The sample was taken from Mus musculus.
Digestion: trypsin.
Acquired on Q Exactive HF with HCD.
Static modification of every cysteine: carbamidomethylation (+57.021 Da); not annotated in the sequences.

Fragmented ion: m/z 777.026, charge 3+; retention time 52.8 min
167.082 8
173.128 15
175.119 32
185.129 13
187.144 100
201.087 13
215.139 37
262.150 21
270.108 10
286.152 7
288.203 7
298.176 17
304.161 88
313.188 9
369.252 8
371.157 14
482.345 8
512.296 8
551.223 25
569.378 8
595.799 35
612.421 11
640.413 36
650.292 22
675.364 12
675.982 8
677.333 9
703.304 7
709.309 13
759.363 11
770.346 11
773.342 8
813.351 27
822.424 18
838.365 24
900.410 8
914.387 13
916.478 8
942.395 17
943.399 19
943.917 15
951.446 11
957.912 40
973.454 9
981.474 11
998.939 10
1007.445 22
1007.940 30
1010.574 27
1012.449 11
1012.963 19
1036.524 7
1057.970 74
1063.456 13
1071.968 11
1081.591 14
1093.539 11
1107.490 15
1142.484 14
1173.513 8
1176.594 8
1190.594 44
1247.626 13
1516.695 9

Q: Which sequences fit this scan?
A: TLTVSGLREDDAEEYVCESR (99%)

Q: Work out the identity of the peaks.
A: 175.119 = y_1; 187.144 = a_2; 215.139 = b_2; 262.150 = y_2; 298.176 = b_3-H2O; 551.223 = y_4; 650.292 = y_5; 813.351 = y_6; 914.387 = y_15 2+; 942.395 = y_7; 943.399 = y_7 isotope; 957.912 = y_16 2+; 998.939 = y_17-NH3 2+; 1007.445 = y_17 2+; 1007.940 = y_17 2+ isotope; 1057.970 = y_18 2+; 1142.484 = y_9; 1516.695 = b_14

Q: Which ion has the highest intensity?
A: m/z 187.144 is a_2: the first 2 residues (TL), charge 1+, minus CO.

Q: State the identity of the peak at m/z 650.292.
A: m/z 650.292 is identified as y_5, representing the last 5 residues (VCESR), charge 1+.

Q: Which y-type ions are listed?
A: y1, y2, y4, y5, y6, y7, y9, y15, y16, y17 and y18.

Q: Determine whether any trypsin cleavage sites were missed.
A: 1; cleavage was missed after R8.